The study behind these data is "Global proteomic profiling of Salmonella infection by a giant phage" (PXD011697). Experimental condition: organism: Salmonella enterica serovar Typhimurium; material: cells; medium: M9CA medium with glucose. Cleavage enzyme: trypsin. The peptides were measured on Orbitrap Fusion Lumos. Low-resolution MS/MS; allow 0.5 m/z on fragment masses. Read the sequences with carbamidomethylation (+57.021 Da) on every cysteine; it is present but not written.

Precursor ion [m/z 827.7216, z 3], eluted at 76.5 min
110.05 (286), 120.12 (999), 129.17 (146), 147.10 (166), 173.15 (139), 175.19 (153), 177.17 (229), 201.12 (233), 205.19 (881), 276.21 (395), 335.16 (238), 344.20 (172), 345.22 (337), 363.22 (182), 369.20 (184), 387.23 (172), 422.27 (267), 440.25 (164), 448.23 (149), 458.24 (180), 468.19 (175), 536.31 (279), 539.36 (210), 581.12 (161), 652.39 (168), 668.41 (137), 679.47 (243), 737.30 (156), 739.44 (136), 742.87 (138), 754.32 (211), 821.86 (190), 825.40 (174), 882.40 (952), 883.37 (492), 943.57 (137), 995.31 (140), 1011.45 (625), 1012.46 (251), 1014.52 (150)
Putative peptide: FGASISGSHVAIDDIEGAW(diox)NSSTK
Conf.: fairly confident
Alternative assignments: none in contention
Modified residues: dioxidation on W19; Chemical formula: C106H161N29O40; Precursor error: -1.0 ppm; Backbone bonds with an ion: 13 of 23; Precursor neutral mass: 2480.143 Da
Fragment ions:
120.12,Imm-F
882.40,y(8)
205.19,b(2)
1011.45,y(9)
883.37,y(8) iso1
276.21,b(3)
345.22,b(4)-H2O
110.05,Imm-H
536.31,y(5)
422.27,y(4)
1012.46,y(9) iso1
679.47,b(14)++
335.16,y(3) or a(4)
177.17,a(2)
754.32,y(6)
821.86,prec-H2O+++
363.22,b(4)
458.24,b(5)-H2O
825.40,y(7)
147.10,y(1)
737.30,y(6)-NH3
1014.52,b(11)
129.17,y(1)-H2O
943.57,b(10)